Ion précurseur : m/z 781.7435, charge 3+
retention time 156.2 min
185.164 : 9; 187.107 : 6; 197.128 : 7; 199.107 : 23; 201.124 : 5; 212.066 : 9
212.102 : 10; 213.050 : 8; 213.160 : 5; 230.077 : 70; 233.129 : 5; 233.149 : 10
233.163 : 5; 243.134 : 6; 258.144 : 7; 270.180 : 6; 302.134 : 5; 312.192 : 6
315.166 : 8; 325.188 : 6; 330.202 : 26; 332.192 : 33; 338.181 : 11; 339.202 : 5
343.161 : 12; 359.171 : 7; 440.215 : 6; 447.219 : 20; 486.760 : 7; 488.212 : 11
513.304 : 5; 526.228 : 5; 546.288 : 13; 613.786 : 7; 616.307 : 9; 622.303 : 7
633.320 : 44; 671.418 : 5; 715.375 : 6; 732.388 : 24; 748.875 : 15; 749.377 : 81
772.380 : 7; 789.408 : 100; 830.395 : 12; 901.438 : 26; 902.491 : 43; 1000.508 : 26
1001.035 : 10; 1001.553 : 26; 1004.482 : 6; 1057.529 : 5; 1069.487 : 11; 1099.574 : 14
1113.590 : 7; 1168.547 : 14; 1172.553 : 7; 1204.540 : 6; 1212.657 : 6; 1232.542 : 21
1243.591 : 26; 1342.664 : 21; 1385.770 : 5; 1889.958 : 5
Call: DNLPNFEKVDAVVLGVSVDGQK, secure
Modifications: none; Molecular formula: C103H167N27O35; Monoisotopic mass: 2342.2118 Da; Matched intensity: 61%; Bond coverage: 15 of 21; From protein: thioredoxin-dependent peroxiredoxin (bcp-1, Q8KEM5); Location: 55-76; Organism: Chlorobaculum tepidum; Neutral mass: 2342.209 Da; Order not fixed by the main ion series: D1-N2, N5-K8, G20-K22
Interpreted peaks: 185.164 = int(VL-CO), 187.107 = int(VS), 212.066 = b2-H2O, 212.102 = int(PN), 213.050 = b2-NH3, 213.160 = int(VL), 230.077 = b2, 258.144 = y2-NH3, 270.180 = int(AVV), 302.134 = int(SVD), 315.166 = a3, 325.188 = int(NLP), 332.192 = y3, 343.161 = b3, 359.171 = int(PNF), 440.215 = b4, 447.219 = y4, 488.212 = int(PNFE), 546.288 = y5, 613.786 = b11-NH3 2+, 616.307 = int(PNFEK), 622.303 = b11 2+, 633.320 = y6, 715.375 = int(PNFEKV), 732.388 = y7, 772.380 = y8-NH3, 789.408 = y8, 902.491 = y9, 1001.035 = y19 2+, 1001.553 = y10, 1057.529 = b9, 1172.553 = b10, 1243.591 = b11, 1342.664 = b12, 1385.770 = y14

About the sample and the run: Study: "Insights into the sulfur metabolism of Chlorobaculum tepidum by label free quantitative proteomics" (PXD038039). Sampled organism(s): Chlorobaculum tepidum TLS. Sample details: material: whole cell lysate; time: 20 hours post incubation. Digested with trypsin. Fragmented using HCD.